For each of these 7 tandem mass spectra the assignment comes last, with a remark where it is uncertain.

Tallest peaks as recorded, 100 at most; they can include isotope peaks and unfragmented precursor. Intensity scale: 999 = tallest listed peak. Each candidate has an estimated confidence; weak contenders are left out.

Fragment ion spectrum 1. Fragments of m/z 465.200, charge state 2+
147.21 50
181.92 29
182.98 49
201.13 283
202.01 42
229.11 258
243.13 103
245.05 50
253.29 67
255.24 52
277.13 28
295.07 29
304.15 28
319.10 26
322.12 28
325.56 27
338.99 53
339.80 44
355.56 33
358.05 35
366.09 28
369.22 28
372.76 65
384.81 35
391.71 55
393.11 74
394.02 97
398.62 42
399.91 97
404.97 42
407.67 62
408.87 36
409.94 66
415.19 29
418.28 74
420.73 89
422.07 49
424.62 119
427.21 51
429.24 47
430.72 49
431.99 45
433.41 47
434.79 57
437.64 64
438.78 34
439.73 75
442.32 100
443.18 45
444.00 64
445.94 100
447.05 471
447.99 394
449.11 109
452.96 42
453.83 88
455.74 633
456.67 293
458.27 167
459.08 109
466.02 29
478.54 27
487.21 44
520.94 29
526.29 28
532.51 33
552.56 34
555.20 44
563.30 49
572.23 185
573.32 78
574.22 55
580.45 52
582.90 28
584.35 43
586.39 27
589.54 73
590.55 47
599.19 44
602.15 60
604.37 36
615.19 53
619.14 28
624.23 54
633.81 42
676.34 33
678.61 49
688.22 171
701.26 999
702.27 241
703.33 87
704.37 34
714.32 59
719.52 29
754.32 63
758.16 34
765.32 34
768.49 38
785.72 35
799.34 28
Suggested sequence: DLEDM(ox)YK
Chance of being right: 30%
Lower-ranked matches: other, 70%
Fragment matches: y1 = 147.21 | a2 = 201.13 | b2 = 229.11 | precursor-H2O++ = 455.74 | y4 = 572.23 | y4 isotope = 573.32 | y5 = 701.26 | y5 isotope = 702.27

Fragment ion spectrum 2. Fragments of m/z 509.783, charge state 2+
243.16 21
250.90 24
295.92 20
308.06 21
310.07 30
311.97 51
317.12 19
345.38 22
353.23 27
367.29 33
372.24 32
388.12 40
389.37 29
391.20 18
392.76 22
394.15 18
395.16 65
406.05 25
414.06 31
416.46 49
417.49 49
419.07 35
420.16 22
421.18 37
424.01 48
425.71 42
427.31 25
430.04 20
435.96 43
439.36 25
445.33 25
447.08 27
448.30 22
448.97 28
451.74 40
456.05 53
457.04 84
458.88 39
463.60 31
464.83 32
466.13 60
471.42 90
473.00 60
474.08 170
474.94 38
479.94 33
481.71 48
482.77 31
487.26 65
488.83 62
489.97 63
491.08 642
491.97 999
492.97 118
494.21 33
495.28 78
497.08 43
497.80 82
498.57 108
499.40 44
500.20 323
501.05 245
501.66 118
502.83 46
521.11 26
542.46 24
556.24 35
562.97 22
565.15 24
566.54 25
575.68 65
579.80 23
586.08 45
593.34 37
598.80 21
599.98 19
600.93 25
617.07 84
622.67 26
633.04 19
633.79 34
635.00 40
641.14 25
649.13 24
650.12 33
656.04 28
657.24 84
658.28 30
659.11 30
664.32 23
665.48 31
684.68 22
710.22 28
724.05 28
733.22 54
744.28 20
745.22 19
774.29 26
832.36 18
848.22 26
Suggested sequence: none found

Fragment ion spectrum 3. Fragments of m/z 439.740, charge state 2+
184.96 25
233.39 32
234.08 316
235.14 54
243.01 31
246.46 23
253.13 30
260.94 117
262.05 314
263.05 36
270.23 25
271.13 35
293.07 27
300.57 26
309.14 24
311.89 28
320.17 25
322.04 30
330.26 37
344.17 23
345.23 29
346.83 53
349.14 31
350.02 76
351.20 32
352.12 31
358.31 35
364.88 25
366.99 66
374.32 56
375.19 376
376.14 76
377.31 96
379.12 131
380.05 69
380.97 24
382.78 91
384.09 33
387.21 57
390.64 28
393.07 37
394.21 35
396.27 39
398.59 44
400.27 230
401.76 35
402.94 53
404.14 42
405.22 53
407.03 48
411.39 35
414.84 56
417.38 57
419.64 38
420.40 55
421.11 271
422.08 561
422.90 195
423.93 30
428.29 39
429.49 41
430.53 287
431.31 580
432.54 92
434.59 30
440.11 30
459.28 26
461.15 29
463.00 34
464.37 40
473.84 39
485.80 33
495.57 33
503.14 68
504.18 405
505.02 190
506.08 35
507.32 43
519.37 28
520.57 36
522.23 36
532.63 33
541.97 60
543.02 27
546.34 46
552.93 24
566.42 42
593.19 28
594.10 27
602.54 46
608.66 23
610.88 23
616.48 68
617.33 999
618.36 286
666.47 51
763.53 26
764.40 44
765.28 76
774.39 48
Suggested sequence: NFLELSR
Chance of being right: 25%
Lower-ranked matches: other, 75%
Fragment matches: a2 = 234.08 | y2 or b2 = 262.05 | y3 or b3 = 375.19 | y6++ = 382.78 | precursor-H2O++ = 430.53 | y4 = 504.18 | y5 = 617.33 | y5 isotope = 618.36 | y6 = 764.40

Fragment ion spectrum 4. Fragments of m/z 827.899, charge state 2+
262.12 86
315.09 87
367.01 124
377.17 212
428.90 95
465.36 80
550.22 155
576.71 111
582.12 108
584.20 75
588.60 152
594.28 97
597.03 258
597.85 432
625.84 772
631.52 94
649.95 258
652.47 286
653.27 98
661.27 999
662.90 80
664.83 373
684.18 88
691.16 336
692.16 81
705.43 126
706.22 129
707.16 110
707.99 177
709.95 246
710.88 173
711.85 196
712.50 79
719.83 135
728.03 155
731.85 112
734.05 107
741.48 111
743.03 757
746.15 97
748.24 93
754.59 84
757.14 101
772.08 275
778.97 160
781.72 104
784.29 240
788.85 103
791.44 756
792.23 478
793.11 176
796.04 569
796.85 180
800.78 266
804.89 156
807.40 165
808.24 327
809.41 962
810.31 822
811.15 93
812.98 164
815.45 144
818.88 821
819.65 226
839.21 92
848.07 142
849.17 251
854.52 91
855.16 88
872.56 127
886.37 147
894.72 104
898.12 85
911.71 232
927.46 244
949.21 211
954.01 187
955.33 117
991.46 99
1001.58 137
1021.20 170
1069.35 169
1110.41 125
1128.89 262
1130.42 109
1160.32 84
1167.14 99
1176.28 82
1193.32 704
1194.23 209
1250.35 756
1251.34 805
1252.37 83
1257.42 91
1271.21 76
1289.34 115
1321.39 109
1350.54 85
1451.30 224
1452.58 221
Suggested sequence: no confident match

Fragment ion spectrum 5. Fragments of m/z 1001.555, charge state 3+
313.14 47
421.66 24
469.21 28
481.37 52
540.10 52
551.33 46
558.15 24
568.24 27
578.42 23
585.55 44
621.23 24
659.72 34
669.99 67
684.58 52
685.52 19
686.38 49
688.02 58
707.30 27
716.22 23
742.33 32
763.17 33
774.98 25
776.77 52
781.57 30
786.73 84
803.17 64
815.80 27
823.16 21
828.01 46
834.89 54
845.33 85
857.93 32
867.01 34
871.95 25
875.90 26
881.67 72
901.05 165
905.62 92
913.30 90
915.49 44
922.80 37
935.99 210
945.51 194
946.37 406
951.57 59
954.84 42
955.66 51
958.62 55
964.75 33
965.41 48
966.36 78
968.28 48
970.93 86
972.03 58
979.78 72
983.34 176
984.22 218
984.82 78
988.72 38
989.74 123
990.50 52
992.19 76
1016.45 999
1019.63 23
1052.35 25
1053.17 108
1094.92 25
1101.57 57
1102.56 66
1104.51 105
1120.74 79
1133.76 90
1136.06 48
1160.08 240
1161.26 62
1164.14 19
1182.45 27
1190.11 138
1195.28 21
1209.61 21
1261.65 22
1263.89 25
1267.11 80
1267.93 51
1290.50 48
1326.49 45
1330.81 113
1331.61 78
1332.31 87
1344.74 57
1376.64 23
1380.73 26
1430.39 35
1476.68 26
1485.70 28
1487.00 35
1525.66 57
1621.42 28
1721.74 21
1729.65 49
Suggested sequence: GGQVKILRPSPVLKVGEISSDNC(cam)PRPAK
Chance of being right: 50%
Lower-ranked matches: other, 50%
Fragment matches: y5 = 568.24 | b15++ = 786.73 | y23+++ = 845.33 | y17++ = 935.99 | y18++ = 984.22 | b11 = 1133.76 | y23++ or b24++ = 1267.11 | b25++ = 1344.74

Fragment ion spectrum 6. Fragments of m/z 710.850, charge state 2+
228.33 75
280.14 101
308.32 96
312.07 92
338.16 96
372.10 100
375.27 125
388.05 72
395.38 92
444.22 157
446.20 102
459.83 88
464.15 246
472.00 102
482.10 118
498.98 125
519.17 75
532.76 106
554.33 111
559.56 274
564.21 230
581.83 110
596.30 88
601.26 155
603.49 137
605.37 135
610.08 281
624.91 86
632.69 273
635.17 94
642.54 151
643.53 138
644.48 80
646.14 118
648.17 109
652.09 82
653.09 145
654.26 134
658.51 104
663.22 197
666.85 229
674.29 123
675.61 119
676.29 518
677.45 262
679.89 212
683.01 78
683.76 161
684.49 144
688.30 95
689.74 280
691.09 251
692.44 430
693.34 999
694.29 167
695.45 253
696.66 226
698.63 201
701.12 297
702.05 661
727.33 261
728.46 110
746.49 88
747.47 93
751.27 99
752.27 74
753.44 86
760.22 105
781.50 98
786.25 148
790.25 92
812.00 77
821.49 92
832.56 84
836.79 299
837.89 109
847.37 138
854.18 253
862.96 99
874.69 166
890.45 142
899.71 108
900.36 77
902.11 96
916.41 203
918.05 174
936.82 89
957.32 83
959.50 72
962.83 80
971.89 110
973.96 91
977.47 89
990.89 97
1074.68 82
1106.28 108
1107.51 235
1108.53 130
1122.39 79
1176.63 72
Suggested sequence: NSLESTLAETEAR
Chance of being right: 95%
Lower-ranked matches: n/a
Calculated monoisotopic mass: 1419.6842 Da
Fragment matches: y2-H2O = 228.33 | y3 = 375.27 | y7++ = 395.38 | b4 = 444.22 | y5 = 605.37 | y6 = 676.29 | y6 isotope = 677.45 | precursor-H2O++ = 702.05 | b7-H2O = 727.33 | b7-H2O isotope = 728.46 | y8 = 890.45 | y9-H2O = 959.50 | y9 = 977.47

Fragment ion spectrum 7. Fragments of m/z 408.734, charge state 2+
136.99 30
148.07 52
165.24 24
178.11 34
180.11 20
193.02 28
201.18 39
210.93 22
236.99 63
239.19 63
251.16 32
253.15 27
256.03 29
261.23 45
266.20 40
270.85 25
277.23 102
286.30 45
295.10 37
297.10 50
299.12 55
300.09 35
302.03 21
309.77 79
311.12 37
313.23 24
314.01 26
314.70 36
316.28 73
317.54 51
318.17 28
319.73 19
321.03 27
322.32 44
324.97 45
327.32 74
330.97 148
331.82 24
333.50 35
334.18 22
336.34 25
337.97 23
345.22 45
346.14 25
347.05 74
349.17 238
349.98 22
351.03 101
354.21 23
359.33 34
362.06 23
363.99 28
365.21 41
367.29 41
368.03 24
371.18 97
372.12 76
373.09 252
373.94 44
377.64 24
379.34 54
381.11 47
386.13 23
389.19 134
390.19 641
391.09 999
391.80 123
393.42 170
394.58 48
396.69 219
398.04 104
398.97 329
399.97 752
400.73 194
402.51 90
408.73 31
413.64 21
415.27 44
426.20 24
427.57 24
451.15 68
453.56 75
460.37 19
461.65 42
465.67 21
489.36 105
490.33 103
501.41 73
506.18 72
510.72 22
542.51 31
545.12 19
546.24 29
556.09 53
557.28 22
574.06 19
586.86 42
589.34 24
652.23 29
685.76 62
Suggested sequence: no confident match

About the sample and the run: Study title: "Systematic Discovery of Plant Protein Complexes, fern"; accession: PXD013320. The sample under study is from Ceratopteris richardii. The peptides result from digestion with trypsin. The instrument in this experiment was Orbitrap Fusion. MS2 resolution: low (0.5 m/z tolerance).